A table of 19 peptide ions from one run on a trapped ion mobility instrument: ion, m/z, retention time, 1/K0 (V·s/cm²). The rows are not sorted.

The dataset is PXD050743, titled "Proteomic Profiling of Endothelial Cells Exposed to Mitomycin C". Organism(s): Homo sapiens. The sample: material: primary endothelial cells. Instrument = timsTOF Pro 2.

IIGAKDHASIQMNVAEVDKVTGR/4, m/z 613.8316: 28.7 min, 1/K0 0.924
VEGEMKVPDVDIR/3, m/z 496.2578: 28.9 min, 1/K0 0.831
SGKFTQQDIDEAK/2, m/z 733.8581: 10.6 min, 1/K0 1.036
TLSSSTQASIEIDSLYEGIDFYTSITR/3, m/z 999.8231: 61.8 min, 1/K0 1.170
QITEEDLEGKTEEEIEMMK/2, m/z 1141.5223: 40.8 min, 1/K0 1.353
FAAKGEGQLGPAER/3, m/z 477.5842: 11.9 min, 1/K0 0.809
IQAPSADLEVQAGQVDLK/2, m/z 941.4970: 37.6 min, 1/K0 1.158
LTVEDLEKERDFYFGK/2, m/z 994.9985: 43.7 min, 1/K0 1.220
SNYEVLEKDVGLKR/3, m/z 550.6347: 24.0 min, 1/K0 0.841
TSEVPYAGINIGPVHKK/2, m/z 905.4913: 26.5 min, 1/K0 1.200
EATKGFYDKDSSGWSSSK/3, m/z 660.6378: 13.3 min, 1/K0 0.903
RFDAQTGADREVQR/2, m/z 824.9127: 8.7 min, 1/K0 1.073
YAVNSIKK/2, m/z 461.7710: 8.5 min, 1/K0 0.839
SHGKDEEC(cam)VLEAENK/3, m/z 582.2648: 9.6 min, 1/K0 0.847
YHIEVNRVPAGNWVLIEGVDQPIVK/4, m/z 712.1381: 51.8 min, 1/K0 0.983
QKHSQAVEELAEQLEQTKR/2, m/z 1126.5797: 26.8 min, 1/K0 1.239
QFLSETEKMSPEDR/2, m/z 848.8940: 20.4 min, 1/K0 1.095
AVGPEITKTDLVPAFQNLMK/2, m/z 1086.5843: 54.5 min, 1/K0 1.274
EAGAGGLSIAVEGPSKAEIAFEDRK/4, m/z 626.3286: 37.8 min, 1/K0 0.963